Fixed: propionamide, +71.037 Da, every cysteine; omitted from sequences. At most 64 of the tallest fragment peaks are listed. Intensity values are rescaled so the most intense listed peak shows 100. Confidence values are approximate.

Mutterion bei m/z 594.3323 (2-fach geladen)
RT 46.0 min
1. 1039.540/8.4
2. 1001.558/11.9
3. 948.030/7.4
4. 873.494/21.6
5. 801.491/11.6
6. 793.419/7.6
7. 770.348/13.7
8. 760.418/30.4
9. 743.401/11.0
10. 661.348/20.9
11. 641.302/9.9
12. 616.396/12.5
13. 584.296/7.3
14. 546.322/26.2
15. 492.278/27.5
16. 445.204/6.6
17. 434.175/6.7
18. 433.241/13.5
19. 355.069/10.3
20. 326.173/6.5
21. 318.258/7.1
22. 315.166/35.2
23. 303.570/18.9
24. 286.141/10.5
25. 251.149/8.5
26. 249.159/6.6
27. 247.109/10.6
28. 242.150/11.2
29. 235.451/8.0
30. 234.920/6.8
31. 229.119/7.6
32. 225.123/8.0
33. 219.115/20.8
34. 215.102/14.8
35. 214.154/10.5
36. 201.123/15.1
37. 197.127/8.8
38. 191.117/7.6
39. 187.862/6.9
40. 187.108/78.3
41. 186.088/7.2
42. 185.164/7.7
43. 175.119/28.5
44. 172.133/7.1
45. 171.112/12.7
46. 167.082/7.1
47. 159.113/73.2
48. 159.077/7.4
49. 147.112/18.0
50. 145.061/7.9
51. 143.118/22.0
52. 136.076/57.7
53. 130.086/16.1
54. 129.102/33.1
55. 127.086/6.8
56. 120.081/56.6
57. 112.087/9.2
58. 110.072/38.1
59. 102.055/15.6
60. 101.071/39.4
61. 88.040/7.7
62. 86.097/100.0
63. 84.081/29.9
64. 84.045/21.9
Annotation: y1+ 147.11, y4+ 433.24, y5+ 546.32, y6+ 661.35, y7+ 760.42, y8+ 873.49, y9+ 1001.56, b2+ 187.11, b3+ 315.17, y1-H2O+ 129.10, y1-NH3+ 130.09, y7-NH3+ 743.40, y9-H2O++ 492.28, a2+ 159.11, internal IG-CO 143.12, internal GT 159.08, internal IG 171.11, internal DI-CO 201.12, internal QL-CO 214.15, internal VD 215.10, internal DI 229.12, internal QL 242.15, internal DIG 286.14, immonium Q-NH3 84.05, immonium K-NH3 84.08, immonium L/I 86.10, immonium D 88.04, immonium Q 101.07
Top hit: SVQLVDIGTQK
Certainty: 0.99
Modifications: none | Molecular formula: C51H90N14O18 | Precursor error: -4.8 ppm | Intensity explained: 60% | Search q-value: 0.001 | From protein: Cytosolic non-specific dipeptidase (CNDP2, Q3ZC84) | Observed mass: 1186.650 Da | Specificity: one end was not made by the enzyme

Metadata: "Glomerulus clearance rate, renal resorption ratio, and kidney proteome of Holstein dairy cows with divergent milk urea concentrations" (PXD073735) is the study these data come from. Sample origin: Bos taurus. The sample: strain: German Holstein; material: kidney cortex and medulla; medium: total mixed ration, 15% crude protein. The digest was prepared with trypsin. Data were collected on Q Exactive HF.